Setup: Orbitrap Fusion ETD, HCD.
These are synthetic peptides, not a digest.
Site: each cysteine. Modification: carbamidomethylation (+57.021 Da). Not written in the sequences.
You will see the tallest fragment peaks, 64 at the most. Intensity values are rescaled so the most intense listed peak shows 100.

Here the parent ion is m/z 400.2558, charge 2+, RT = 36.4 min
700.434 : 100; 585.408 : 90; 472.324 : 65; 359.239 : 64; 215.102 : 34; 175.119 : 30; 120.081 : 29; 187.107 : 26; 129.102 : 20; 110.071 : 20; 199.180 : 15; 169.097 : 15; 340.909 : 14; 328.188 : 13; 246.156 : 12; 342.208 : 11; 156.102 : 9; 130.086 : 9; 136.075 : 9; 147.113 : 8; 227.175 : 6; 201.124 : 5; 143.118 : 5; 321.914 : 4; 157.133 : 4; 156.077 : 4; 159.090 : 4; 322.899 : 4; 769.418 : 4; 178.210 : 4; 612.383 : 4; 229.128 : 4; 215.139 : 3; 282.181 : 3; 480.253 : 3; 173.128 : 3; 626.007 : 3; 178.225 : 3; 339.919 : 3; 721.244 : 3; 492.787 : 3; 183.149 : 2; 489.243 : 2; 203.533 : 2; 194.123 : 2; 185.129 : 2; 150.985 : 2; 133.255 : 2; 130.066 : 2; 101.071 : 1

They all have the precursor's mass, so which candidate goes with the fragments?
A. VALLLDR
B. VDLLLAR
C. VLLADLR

Candidate B. How many b and y ions does each candidate match? 2 for A, 8 for B and 2 for C.

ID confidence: 99%
Peak identities:
| m/z | ion |
|---|---|
| 175.119 | y1 |
| 246.156 | y2 |
| 359.239 | y3 |
| 472.324 | y4 |
| 585.408 | y5 |
| 700.434 | y6 |
| 215.102 | b2 |
| 328.188 | b3 |
| 229.128 | y2-NH3 |
| 187.107 | a2 |
| 157.133 | LA-CO internal |
| 185.129 | LA internal |
| 199.180 | LL-CO internal |
| 227.175 | LL internal |
| 342.208 | DLL internal |